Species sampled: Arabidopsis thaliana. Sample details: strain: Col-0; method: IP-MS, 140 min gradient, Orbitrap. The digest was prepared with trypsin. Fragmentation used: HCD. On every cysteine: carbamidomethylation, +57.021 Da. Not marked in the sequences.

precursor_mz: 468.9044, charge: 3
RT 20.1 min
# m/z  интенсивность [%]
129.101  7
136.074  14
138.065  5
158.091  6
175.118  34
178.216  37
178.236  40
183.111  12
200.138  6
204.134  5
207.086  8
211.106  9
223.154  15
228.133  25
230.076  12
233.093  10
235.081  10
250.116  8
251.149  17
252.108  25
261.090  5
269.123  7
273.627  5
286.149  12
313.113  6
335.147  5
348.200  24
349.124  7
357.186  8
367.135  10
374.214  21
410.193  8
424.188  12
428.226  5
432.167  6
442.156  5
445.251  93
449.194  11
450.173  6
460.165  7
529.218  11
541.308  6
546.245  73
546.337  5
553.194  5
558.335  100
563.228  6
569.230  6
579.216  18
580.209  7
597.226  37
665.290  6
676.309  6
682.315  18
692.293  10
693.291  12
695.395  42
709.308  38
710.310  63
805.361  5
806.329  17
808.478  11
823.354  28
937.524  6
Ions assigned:
* 175.12 = y1
* 374.21 = y3
* 445.25 = y4
* 558.34 = y5
* 695.40 = y6
* 348.20 = y6²⁺
* 808.48 = y7
* 937.52 = y8
* 252.11 = b2
* 367.14 = b3
* 597.23 = b5
* 710.31 = b6
* 424.19 = b7²⁺
* 158.09 = y1-NH3
* 286.15 = y2-NH3
* 357.19 = y3-NH3
* 428.23 = y4-NH3
* 541.31 = y5-NH3
* 235.08 = b2-NH3
* 349.12 = b3-H2O
* 450.17 = b4-H2O
* 579.22 = b5-H2O
* 692.29 = b6-H2O
* 569.23 = a5
* 682.32 = a6
* 223.15 = internal LH-CO
* 230.08 = internal ND
* 251.15 = internal LH
* 460.17 = internal NDTE
Proposed sequence: HNDTELHLAAQR [near certain, 99%]
Mods: none; Error: +0.6 ppm; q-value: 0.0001; Residues the ladder does not order: H1-N2, A10-Q11